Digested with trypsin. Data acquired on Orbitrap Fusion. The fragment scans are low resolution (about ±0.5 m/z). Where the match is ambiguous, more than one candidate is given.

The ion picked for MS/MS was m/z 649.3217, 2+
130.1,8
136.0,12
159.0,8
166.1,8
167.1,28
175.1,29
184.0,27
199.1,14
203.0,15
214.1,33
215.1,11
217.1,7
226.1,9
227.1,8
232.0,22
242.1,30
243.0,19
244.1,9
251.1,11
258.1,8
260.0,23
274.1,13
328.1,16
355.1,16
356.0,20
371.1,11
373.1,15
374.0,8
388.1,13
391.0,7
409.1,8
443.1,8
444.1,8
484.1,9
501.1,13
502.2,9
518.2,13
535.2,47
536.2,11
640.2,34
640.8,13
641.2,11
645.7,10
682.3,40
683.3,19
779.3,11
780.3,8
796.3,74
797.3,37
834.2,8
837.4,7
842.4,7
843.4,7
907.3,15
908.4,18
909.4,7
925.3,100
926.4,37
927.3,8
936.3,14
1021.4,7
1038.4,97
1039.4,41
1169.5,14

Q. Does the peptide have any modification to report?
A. No modifications to list.

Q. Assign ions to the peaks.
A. 175.1 y1, 232.0 a2, 242.1 b2-H2O, 260.0 b2, 274.1 y2, 355.1 b3-H2O, 356.0 b3-NH3, 371.1 y3-NH3, 373.1 b3, 388.1 y3, 484.1 b4-H2O, 518.2 y4-NH3, 535.2 y4, 536.2 y4 iso1, 640.2 precursor-H2O++, 682.3 y5, 683.3 y5 iso1, 779.3 y6-NH3, 796.3 y6, 797.3 y6 iso1, 907.3 y7-H2O, 908.4 y7-NH3, 909.4 y7-NH3 iso1, 925.3 y7, 926.4 y7 iso1, 1021.4 y8-NH3, 1038.4 y8, 1039.4 y8 iso1, 1169.5 y9

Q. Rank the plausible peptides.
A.
1. QMIENFFNVR	0.99

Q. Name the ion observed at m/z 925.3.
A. The ion y7 gives the peak at m/z 925.3; it corresponds to the last 7 residues (ENFFNVR), charge 1+.

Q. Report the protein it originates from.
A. DUF4351 domain-containing protein (Tery_3289, Q10ZC5), residues 274 to 283.